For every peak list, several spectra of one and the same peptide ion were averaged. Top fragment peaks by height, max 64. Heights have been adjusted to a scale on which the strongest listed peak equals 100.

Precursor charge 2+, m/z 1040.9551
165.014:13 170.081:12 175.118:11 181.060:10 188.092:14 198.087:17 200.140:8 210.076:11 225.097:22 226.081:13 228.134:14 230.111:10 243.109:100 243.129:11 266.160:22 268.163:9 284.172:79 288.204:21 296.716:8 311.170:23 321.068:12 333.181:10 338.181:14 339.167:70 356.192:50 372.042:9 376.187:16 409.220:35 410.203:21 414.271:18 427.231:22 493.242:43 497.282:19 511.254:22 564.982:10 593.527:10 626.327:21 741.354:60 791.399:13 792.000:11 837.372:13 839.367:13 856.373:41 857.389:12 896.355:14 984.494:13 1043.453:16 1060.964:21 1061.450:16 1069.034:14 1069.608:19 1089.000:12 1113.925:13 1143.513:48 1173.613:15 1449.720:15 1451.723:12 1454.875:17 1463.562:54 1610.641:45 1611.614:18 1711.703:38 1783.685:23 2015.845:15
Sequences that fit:
1) QNLATFC(diox)QTWDDENVHK (0.98)
Modified residues: dioxidation on C7 | Explained intensity: 50% | Cleavages seen: 9 of 16 | Stretches of unproven order: Q1-N2, T5-Q8, T9-W10, N14-V15, H16-K17
Labelled peaks: y2 284.172, y4 497.282, y5 626.327, y6 741.354, y7 856.373, y9 1143.513, b2 243.109, b3 356.192, b4 427.231, y2-H2O 266.160, y7-NH3 839.367, b2-H2O 225.097, b2-NH3 226.081, b3-H2O 338.181, b3-NH3 339.167, b4-H2O 409.220, b4-NH3 410.203, b5-NH3 511.254, internal-NL-CO 200.140, internal-NL 228.134, internal-QT 230.111, y7 isotope 857.389

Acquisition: In terms of species, the sample is from Escherichia coli. Ion dissociation was performed by HCD.